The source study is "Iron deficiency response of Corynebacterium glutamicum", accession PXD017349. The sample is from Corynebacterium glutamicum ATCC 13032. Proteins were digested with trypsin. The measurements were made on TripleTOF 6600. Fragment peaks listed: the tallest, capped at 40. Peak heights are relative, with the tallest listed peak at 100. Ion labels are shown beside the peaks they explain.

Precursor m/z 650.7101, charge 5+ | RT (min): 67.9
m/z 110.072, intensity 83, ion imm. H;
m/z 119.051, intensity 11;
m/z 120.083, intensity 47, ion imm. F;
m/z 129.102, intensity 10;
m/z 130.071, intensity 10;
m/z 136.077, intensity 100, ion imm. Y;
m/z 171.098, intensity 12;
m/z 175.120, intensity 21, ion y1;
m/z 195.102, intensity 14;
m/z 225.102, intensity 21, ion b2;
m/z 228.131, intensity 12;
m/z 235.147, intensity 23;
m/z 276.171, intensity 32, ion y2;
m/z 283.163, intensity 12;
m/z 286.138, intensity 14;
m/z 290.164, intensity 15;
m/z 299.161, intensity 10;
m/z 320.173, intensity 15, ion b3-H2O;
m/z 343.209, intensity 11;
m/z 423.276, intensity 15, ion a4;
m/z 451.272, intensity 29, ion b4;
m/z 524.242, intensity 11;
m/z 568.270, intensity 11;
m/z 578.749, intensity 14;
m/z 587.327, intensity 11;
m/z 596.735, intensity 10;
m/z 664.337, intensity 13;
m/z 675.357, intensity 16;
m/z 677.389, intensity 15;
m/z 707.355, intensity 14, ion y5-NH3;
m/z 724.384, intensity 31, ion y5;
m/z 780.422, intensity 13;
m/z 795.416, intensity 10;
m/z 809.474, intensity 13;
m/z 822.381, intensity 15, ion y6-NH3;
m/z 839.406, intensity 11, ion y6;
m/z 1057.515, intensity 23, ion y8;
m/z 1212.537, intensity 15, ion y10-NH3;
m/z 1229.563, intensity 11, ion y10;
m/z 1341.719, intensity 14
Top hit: HSLIHGYGKDASDTYYVLGDFADYRETR (good)
Modified residues: none | Formula: C145H209N39O47 | Calculated monoisotopic mass: 3248.5163 Da | Intensity explained: 61% | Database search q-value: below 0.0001 | Order not fixed by the main ion series: H1-S2, H5-L18, G19-D20, F21-A22, Y24-E26